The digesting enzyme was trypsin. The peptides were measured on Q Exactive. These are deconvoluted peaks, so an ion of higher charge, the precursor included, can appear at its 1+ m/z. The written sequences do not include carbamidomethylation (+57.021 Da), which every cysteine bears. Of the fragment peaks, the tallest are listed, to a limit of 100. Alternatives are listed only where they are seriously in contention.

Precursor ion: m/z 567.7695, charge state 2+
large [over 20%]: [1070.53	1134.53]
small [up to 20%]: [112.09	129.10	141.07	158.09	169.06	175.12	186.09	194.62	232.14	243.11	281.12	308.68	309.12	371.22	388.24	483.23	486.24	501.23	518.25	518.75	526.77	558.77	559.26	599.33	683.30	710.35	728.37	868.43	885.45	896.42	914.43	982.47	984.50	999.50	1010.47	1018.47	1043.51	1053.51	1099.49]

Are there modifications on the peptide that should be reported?
Yes, modified as follows: oxidation on M4.

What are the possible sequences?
{"ANGM[Oxidation]ELDGRR": "firm"}

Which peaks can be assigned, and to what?
175.12,y1
388.24,y3
308.68,y5^2+
186.09,b2
243.11,b3
371.22,y3-NH3
486.24,y4-NH3
599.33,y5-NH3
728.37,y6-NH3
885.45,y8-CH4SO
999.50,y9-CH4SO
169.06,b2-NH3
683.30,b7-CH4SO
896.42,b9-CH4SO
158.09,a2
558.77,prec-H2O^2+
559.26,prec-NH3^2+
1134.53,prec
112.09,imm(R-NH3)

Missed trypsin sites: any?
The peptide has 1, after R9.